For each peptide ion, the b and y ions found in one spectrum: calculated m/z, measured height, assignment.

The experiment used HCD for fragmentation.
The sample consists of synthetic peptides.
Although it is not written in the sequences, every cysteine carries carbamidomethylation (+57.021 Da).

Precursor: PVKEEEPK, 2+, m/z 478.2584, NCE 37
147.11 270 y1
197.13 290 b2
244.17 909 y2
380.20 50 y6²⁺
429.73 50 y7²⁺
502.25 90 y4
631.29 270 y5
712.35 90 b6
759.39 999 y6
858.46 310 y7

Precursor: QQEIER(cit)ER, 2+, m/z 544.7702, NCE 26
175.12 140 y1
257.12 170 b2
304.16 290 y2
352.19 40 y5²⁺
386.17 60 b3
416.71 30 y6²⁺
461.25 360 y3
480.74 30 y7²⁺
499.25 20 b4
590.29 999 y4
703.37 380 y5
832.42 450 y6
960.47 20 y7

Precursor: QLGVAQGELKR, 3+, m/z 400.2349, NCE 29
152.11 20 y2²⁺
175.12 240 y1
208.65 60 y3²⁺
242.15 30 b2
299.17 20 b3
301.68 100 y5²⁺
303.21 130 y2
365.71 100 y6²⁺
401.23 639 y7²⁺
416.30 260 y3
450.77 40 y8²⁺
479.28 250 y9²⁺
535.82 20 y10²⁺
545.34 120 y4
602.36 999 y5
730.42 190 y6
801.46 290 y7

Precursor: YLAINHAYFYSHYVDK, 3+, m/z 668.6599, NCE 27
147.11 40 y1
262.14 50 y2
277.15 250 b2
331.17 20 y5²⁺
348.19 90 b3
361.21 40 y3
374.68 10 y6²⁺
456.22 30 y7²⁺
524.27 50 y4
529.75 20 y8²⁺
646.80 20 y10²⁺
661.33 40 y5
715.33 90 y11²⁺
748.36 80 y6
772.35 140 y12²⁺
783.41 20 b7
822.39 20 b13²⁺
828.89 130 y13²⁺
864.41 999 y14²⁺
871.92 10 b14²⁺
911.43 60 y7
920.95 180 y15²⁺
929.43 40 b15²⁺
946.48 30 b8
1058.49 60 y8
1093.55 30 b9
1221.56 70 y9
1292.59 50 y10

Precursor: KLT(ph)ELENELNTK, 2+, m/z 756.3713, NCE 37
147.11 390 y1
242.19 999 b2
248.16 702 y2
362.20 640 y3
423.20 94 b3
475.29 453 y4
519.23 31 b8²⁺
552.24 109 b4
604.33 172 y5
665.33 94 b5
683.32 62 b11²⁺
718.37 328 y6
794.37 203 b6
847.42 375 y7
908.41 172 b7
960.50 390 y8
1037.46 203 b8
1089.54 328 y9
1150.54 62 b9
1383.64 16 y11